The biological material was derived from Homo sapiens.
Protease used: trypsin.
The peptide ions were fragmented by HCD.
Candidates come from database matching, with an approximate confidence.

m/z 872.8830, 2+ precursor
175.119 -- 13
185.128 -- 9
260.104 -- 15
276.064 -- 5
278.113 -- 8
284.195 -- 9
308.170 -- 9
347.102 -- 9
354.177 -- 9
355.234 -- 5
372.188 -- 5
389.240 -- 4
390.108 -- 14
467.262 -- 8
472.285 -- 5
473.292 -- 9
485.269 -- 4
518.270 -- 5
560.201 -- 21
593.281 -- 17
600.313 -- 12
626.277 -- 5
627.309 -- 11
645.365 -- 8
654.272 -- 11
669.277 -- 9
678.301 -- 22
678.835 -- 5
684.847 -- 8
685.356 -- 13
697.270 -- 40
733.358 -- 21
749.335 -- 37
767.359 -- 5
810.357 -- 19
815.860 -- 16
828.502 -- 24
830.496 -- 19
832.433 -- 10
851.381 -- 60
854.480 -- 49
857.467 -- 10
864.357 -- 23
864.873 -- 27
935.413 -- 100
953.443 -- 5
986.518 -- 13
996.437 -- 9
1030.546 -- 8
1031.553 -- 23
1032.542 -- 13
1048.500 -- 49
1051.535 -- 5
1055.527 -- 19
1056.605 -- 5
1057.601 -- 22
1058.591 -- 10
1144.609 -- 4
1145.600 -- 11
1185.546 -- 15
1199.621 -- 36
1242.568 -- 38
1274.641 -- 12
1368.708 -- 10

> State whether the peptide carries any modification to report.
Yes. To report: carbamylation on the N-terminus, carbamidomethylation on C2 and carbamidomethylation on C10.

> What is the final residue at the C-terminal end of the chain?
That is arginine (R).

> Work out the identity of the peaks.
mz,ion
175.119,y1 +R
518.270,y5
678.301,y6 +C[Carbamidomethyl]
749.335,y7 +A
935.413,y8 +W
1048.500,y9 +I
1185.546,y10 +H
593.281,y10^2
1242.568,y11 +G
815.860,y14^2 +C[Carbamidomethyl]DL
390.108,b3 +[Carbamyl]-AC[Carbamidomethyl]D
697.270,b6 +LGH
810.357,b7 +I
996.437,b8 +W
669.277,a6
864.357,precursor-NH3^2
308.170,internal LGH

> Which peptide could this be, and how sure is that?
- [Carbamyl]-AC[Carbamidomethyl]DLGHIWAC[Carbamidomethyl]ANASR (prob. 99%)

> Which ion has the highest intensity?
m/z 935.413: y8, the last 8 residues (WACANASR), charge 1+.